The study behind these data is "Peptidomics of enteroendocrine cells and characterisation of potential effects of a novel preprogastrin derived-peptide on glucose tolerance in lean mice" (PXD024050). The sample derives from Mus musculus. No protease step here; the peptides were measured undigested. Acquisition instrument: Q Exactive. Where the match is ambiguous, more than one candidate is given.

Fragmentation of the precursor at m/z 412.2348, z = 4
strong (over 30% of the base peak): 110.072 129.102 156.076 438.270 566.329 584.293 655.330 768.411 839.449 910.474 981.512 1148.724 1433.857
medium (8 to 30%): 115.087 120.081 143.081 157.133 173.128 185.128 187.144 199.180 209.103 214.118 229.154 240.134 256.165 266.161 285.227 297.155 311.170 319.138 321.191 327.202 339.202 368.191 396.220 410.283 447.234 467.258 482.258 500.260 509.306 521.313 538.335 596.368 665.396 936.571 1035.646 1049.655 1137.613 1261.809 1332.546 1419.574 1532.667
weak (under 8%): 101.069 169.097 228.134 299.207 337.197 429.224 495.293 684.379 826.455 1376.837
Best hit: (pyro)-QKVVAGVAAALAHKYH, firm, 99%
Modifications: cyclisation to pyroglutamate on the N-terminus
Calculated monoisotopic mass: 1644.9100 Da
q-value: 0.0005
Species: Mus musculus
Observed mass: 1644.910 Da
Peak identities: 156.08 = y1, 319.14 = y2, 447.23 = y3, 584.29 = y4, 655.33 = y5, 768.41 = y6, 839.45 = y7, 1137.61 = y11, 240.13 = b2, 339.20 = b3, 438.27 = b4, 509.31 = b5, 566.33 = b6, 665.40 = b7, 429.22 = y3-H2O, 321.19 = b3-H2O, 538.34 = a6, 115.09 = int AA-CO, 143.08 = int AA, 157.13 = int AL-CO, 185.13 = int AL, 209.10 = int AH, 214.12 = int AAA, 228.13 = int VAG, 256.17 = int AAL, 266.16 = int HK, 327.20 = int VVAG, 337.20 = int AHK, 500.26 = int AHKY, 101.07 = Q immonium, 110.07 = H immonium